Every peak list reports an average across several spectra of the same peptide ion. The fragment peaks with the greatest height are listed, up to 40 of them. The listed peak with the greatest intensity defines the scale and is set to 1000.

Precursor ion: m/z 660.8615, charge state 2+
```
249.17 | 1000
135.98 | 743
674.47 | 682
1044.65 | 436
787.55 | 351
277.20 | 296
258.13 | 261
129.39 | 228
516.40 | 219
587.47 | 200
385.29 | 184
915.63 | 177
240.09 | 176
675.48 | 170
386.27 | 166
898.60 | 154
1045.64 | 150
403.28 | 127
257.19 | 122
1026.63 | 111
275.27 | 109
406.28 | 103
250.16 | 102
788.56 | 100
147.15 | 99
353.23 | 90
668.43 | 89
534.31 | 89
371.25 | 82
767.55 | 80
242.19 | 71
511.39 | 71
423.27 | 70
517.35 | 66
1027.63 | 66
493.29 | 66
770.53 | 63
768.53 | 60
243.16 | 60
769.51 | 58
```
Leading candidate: YIEQISALQQK (99%)
Modifications: none; Calculated monoisotopic mass: 1319.7085 Da; Explained intensity: 69%; Stretches of unproven order: Y1-I2
Peak identities:
147.15,y1
249.17,a2
257.19,y2-H2O
258.13,y2-NH3
275.27,y2
277.20,b2
385.29,y3-H2O
403.28,y3
406.28,b3
516.40,y4
534.31,b4
587.47,y5
674.47,y6
675.48,y6 isotope
770.53,y7-NH3
787.55,y7
788.56,y7 isotope
898.60,y8-NH3
915.63,y8
1026.63,y9-H2O
1044.65,y9
1045.64,y9 isotope

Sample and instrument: This one is from Zea mays. Fragmentation | HCD. Fragment m/z values are accurate only to about 0.5.